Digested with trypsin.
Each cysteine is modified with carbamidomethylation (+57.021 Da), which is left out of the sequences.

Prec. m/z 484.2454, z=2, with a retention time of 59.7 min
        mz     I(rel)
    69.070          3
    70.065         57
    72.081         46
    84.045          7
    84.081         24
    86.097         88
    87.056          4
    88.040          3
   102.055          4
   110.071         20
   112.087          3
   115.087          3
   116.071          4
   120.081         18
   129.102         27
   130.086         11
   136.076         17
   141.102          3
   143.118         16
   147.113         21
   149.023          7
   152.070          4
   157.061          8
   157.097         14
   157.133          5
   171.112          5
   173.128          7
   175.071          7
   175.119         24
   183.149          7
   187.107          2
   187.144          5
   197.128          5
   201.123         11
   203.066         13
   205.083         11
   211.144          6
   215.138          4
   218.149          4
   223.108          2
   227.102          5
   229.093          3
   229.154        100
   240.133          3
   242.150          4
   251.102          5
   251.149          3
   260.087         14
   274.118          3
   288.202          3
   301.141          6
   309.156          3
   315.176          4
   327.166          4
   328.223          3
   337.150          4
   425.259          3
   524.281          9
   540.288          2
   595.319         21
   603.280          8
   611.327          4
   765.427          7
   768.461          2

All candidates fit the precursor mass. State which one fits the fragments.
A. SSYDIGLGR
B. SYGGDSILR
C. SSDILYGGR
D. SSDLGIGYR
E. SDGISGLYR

The answer is E, SDGISGLYR.

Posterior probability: 0.98
Fragment ions: 175.119 y1; 595.319 y5; 765.427 y7; 203.066 b2; 260.087 b3; 175.071 a2; 86.097 Imm-L/I; 88.040 Imm-D; 112.087 Imm-R-NH3; 136.076 Imm-Y